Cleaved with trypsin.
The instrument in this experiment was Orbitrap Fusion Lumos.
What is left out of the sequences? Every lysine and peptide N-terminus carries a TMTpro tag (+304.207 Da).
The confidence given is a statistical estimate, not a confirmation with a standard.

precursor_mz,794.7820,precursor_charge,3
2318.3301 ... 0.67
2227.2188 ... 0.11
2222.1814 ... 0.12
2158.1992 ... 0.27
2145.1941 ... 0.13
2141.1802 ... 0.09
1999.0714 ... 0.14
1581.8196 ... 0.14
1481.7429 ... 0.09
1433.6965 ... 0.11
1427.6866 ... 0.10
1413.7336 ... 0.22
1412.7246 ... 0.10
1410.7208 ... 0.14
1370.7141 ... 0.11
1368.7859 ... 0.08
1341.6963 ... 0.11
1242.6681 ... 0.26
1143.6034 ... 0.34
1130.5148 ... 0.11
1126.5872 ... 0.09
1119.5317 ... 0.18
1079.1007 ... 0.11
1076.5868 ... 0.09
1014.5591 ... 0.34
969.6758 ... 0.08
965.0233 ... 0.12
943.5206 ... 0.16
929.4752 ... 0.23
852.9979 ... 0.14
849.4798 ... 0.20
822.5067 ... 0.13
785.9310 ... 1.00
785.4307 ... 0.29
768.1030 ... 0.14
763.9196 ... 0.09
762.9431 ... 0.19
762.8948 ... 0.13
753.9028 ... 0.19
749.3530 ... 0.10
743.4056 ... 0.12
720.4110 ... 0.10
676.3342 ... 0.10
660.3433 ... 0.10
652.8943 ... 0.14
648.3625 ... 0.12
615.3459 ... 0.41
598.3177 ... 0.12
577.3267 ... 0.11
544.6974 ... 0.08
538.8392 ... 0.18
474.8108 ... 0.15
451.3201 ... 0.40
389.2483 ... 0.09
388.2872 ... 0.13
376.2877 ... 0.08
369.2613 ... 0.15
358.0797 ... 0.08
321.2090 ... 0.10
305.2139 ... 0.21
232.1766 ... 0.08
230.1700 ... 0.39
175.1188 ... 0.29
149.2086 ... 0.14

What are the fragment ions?
| m/z | ion |
|---|---|
| 175.1188 | y1 |
| 389.2483 | y3 |
| 615.3459 | y5 |
| 743.4056 | y6 |
| 943.5206 | y8 |
| 1014.5591 | y9 |
| 1143.6034 | y10 |
| 1242.6681 | y11 |
| 1370.7141 | y12 |
| 369.2613 | b1^2 |
| 1368.7859 | b6 |
| 720.4110 | b7^2 |
| 763.9196 | b8^2 |
| 598.3177 | y5-17 |
| 1126.5872 | y10-17 |
| 1481.7429 | y13-17 |
| 1581.8196 | y14-64 |
| 305.2139 | cleaved tag |

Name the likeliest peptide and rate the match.
KM(ox)QQVEASLQPETLR
Assignment confidence: 99%

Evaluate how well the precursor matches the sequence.
The theoretical value, m/z 794.7817, yields a relative error of +0.3 ppm.

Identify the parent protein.
Serine protease inhibitor A3F (Serpina3f, Q80X76), residues 271 to 285 (other genes whose proteins hold it: 1).